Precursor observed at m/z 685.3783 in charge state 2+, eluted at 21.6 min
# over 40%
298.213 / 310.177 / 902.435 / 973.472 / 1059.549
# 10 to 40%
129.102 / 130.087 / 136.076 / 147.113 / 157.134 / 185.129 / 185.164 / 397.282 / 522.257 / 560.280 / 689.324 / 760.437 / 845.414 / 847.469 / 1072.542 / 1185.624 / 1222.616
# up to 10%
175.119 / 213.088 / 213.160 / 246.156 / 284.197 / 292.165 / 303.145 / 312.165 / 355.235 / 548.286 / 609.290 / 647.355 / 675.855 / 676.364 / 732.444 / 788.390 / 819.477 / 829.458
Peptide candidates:
1) AILVAGGVEANEAR - 0.99
Calculated mass: 1368.7361 Da
Bonds covered: 10 of 13
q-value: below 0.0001
Protein match: Large ribosomal subunit protein P1 (P1, Q6M0L2)
Identified fragments:
* 973.472 = y10
* 902.435 = y9
* 298.213 = b3
* 185.129 = b2
* 1072.542 = y11
* 845.414 = y8
* 689.324 = y6
* 157.134 = a2
* 397.282 = b4
* 185.164 = int LV-CO
* 560.280 = y5
* 1185.624 = y12
* 213.160 = int LV
* 788.390 = y7
* 284.197 = int LVA
* 175.119 = y1
* 246.156 = y2
Probably mixed in: YRVEVLSPDYK (2+, m/z 684.86): y1 147.113, y2 310.177, y4 522.257, b4 548.286, y5 609.290, b5 647.355, b6 760.437, b7 847.469, b9 1059.549, b10 1222.616

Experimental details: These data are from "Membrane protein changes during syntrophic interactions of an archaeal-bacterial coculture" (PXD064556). Species in the dataset: Nitratidesulfovibrio vulgaris str. Hildenborough and Methanococcus maripaludis S2. The sample: treatment: monoculture; material: whole cells; medium: CCMA medium, anaerobic, 37 °C; time: stationary phase. Enzyme used for proteolysis: trypsin. Mass spectrometer Orbitrap Exploris 480, fragmentation HCD.